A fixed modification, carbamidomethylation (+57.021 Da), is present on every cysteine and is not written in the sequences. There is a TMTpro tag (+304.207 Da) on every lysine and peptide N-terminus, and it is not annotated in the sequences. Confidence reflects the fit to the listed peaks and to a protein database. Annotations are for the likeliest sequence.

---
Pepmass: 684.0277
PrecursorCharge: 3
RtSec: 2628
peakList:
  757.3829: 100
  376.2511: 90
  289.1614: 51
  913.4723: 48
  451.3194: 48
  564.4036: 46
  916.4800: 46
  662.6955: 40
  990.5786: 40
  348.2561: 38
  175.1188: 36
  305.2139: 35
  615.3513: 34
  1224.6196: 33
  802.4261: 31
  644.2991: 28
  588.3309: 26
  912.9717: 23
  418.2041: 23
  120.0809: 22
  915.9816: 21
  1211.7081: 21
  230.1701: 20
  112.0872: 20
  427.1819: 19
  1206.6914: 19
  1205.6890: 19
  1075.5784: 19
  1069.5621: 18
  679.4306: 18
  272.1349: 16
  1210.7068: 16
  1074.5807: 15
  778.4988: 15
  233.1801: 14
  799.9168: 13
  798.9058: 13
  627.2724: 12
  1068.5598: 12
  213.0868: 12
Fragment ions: 757.3829 y6; 289.1614 y2; 662.6955 prec-CH4SO³⁺; 175.1188 y1; 305.2139 whole tag; 1224.6196 y11; 644.2991 y5; 418.2041 y3; 120.0809 imm F; 112.0872 imm R-NH3; 272.1349 y2-NH3; 799.9168 y14²⁺; 627.2724 y5-NH3
Matches:
- M(+15.99)AFRPGVVDLPEENR	high, 99%
Modified residues: oxidation on M1
Molecular formula: C83[13C]7H145N23[15N]2O27S
Intensity explained: 37%
Bonds covered: 7 of 14
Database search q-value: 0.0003
Neutral mass: 2049.061 Da

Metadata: The origin of the sample is Homo sapiens. Sample details: strain: HEK293; material: cells; fraction: 8. Proteolysis was carried out with trypsin. Note that the data were acquired on Q Exactive with HCD fragmentation.